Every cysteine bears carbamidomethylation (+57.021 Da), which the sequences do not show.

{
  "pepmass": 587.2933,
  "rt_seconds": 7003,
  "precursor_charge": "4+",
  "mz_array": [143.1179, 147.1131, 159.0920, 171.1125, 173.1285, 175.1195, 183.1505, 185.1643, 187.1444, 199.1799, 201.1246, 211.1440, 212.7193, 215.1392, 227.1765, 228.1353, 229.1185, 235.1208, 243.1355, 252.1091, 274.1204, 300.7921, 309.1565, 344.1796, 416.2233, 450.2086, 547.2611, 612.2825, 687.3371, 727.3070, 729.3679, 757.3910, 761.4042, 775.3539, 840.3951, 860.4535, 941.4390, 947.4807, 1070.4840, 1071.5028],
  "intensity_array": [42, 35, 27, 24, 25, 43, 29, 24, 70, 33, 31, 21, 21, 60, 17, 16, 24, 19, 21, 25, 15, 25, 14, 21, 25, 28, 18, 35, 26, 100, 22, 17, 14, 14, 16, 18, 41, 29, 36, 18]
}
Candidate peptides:
#1 TPHNPISLAMTLETLDGHQDR [90%]
Modified residues: none | Matched intensity: 35% | Cleavages seen: 9 of 20 | From protein: O-phosphoseryl-tRNA(Sec) selenium transferase (Sepsecs, A6IJH3) | Protein positions: 366-386 | Species: Rattus norvegicus
Peak annotations: 727.31 -> y_6+, 175.12 -> y_1+, 941.44 -> y_8+, 1070.48 -> y_9+, 612.28 -> y_5+, 450.21 -> b_4+, 171.11 -> a_2+, 729.37 -> b_7-H2O+, 344.18 -> internal-TLE, 547.26 -> b_5+, 860.45 -> b_8+, 840.40 -> y_7+

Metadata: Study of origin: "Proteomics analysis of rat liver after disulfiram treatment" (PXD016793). The biological material was derived from Rattus norvegicus. The sample: strain: Sprague-Dawley; material: liver; treatment: none (standard diet alone); dose: 0 mg/kg body weight; medium: standard diet; time: 12 weeks. Digestion of the proteins employed trypsin. Mass spectrometer Q Exactive, fragmentation HCD.